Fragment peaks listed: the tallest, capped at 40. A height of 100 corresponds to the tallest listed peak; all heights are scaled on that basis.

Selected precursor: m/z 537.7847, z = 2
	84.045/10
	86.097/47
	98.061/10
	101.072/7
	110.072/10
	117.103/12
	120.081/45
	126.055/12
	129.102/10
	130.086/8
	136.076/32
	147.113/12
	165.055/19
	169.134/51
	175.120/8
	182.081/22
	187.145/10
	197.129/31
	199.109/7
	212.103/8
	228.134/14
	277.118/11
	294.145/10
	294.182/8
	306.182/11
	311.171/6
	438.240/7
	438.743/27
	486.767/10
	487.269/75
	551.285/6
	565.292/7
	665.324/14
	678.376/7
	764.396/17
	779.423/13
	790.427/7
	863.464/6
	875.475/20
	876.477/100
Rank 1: NPVVNADAFK
How sure: secure, 99%
Mods: none
Elemental formula: C48H75N13O15
Theoretical neutral mass: 1073.5506 Da
Mass error: +4.0 ppm
Share of listed intensity explained: 20%
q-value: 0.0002
Measured neutral mass: 1073.555 Da
Order not shown by the fragments: N1-P2, A6-A8
Annotation: y(1) +K 147.113, y(2) +F 294.182, y(5) +ADA 551.285, y(6) +N 665.324, y(7) +V 764.396, y(8) +V 863.464, b(2) +NP 212.103, b(3) +V 311.171, y(1)-H2O 129.102, y(1)-NH3 130.086, b(3)-NH3 294.145, Imm-F 120.081

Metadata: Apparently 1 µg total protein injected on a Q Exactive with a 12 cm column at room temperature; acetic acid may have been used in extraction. The proteins were cleaved with trypsin. Ion dissociation was performed by HCD.